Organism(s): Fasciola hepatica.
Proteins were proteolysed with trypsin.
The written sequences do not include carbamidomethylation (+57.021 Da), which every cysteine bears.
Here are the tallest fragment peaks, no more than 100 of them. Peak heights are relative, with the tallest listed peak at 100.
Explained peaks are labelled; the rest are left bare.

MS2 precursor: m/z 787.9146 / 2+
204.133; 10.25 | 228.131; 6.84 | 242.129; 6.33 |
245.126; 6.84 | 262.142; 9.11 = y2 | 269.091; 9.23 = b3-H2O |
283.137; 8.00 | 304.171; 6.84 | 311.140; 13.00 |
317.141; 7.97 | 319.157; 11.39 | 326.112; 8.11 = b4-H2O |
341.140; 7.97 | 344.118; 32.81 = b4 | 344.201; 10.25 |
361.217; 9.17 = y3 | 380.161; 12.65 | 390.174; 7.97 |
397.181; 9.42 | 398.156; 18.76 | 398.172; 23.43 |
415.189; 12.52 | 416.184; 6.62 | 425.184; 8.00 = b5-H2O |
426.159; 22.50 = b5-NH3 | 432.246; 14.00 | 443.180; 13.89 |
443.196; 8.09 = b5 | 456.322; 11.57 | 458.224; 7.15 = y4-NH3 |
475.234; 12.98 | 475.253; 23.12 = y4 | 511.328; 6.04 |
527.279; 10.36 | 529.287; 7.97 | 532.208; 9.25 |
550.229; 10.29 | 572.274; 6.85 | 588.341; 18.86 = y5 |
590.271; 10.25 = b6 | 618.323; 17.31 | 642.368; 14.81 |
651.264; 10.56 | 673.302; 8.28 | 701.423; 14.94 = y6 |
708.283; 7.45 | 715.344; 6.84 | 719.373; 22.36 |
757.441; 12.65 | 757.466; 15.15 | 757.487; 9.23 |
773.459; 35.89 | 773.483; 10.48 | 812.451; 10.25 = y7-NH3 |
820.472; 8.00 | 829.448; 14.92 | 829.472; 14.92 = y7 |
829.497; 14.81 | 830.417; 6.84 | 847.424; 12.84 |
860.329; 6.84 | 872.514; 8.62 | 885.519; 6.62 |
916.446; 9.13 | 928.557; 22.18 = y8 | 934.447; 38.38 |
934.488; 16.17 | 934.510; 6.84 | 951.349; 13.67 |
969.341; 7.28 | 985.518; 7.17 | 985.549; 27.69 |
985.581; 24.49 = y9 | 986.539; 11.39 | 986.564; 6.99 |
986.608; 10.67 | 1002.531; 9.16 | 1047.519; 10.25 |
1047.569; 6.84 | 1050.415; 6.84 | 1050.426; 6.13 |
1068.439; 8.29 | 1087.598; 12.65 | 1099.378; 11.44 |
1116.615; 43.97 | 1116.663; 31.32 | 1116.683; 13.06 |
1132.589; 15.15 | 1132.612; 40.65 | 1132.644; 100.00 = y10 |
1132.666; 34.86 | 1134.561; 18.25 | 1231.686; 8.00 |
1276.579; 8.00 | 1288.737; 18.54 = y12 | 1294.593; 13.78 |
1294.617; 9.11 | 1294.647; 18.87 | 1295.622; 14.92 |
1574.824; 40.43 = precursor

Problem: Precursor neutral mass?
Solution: That works out to 1573.815 Da: (m/z − 1.00728) × 2.

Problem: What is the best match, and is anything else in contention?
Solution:
1) DGNGVFGVQLINVDK | 99%

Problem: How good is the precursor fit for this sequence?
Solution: Computed m/z 787.9123, giving +2.9 ppm error.